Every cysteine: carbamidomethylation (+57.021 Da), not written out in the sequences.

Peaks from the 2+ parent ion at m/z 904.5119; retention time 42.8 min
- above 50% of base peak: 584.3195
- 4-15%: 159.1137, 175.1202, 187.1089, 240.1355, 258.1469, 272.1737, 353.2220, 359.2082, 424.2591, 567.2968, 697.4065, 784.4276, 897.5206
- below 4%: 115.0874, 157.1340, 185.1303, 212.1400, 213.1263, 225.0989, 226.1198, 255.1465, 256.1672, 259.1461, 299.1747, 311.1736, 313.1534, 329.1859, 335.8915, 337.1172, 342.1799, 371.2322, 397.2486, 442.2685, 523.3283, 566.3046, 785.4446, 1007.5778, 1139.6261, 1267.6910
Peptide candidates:
1. SVALAVQNQLSIPQSPR 0.99
Calculated mass: 1806.9952 Da | Precursor mass error: +7.8 ppm | Intensity explained: 90%
Peak labels:
157.1340,internal-AL-28
159.1137,a_2
175.1202,y_1
185.1303,internal-AL
187.1089,b_2
226.1198,internal-PQ
240.1355,b_3-18
255.1465,y_2-17
256.1672,internal-ALA
258.1469,b_3
272.1737,y_2
299.1747,internal-AVQ
311.1736,internal-QLS-18
313.1534,internal-PQS
329.1859,internal-QLS
342.1799,y_3-17
353.2220,b_4-18
359.2082,y_3
371.2322,b_4
424.2591,b_5-18
442.2685,b_5
523.3283,b_6-18
566.3046,y_5-18
567.2968,y_5-17
584.3195,y_5
697.4065,y_6
897.5206,y_8
1007.5778,y_9-18
1139.6261,y_10
1267.6910,y_11

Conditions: Species sampled: Homo sapiens. The fragments were produced by HCD.